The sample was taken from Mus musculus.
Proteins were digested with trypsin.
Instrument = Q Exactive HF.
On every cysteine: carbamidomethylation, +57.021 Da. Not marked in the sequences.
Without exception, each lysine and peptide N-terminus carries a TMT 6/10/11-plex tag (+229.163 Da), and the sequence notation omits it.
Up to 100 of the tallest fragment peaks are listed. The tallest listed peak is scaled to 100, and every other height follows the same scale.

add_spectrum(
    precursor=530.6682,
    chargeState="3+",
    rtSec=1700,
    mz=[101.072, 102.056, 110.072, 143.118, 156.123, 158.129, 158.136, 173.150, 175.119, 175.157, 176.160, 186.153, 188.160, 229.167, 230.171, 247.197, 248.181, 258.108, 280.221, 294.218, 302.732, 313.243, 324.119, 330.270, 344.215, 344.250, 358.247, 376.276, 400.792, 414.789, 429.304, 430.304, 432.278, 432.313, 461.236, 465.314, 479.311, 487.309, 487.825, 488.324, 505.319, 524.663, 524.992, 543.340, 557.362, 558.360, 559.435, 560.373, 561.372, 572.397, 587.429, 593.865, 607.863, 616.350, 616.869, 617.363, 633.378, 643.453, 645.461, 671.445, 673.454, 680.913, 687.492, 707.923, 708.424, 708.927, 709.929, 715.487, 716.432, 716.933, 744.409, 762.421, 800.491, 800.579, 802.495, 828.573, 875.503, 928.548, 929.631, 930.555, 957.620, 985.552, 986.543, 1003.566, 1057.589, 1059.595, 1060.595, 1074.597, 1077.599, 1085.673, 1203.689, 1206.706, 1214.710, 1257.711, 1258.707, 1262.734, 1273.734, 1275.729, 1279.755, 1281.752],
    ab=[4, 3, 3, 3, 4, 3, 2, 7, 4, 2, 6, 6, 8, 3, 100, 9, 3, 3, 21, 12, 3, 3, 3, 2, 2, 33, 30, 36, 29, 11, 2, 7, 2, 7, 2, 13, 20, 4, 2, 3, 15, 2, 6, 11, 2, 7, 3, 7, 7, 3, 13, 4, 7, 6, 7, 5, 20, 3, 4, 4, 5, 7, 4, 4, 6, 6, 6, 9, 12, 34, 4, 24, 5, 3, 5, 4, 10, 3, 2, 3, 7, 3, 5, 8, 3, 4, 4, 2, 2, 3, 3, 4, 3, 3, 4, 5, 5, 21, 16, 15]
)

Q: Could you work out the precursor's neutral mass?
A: Subtract 1.00728 from the m/z and multiply the result by 3: 1588.983 Da.

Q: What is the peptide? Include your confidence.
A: KQIEQEK
ID confidence: 99%
Alternative assignments: nothing close

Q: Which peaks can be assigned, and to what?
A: 101.072 is immonium Q; 102.056 is immonium E; 230.171 is cleaved tag; 294.218 is b1^2; 358.247 is b2^2; 376.276 is y1; 414.789 is b3^2; 479.311 is b4^2; 487.309 is y2-H2O; 505.319 is y2; 524.663 is precursor-H2O^3; 524.992 is precursor-NH3^3; 543.340 is b5^2; 559.435 is a1; 587.429 is b1; 607.863 is b6^2; 616.350 is y3-NH3; 633.378 is y3; 687.492 is a2; 715.487 is b2; 744.409 is y4-H2O; 762.421 is y4; 800.579 is a3; 828.573 is b3; 875.503 is y5; 957.620 is b4; 985.552 is y6-H2O; 986.543 is y6-NH3; 1003.566 is y6; 1085.673 is b5; 1214.710 is b6

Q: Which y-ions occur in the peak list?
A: y1, y2, y3, y4, y5 and y6.

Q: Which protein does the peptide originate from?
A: Myosin-1 (Myh1, Q5SX40), residues 1538 to 1544.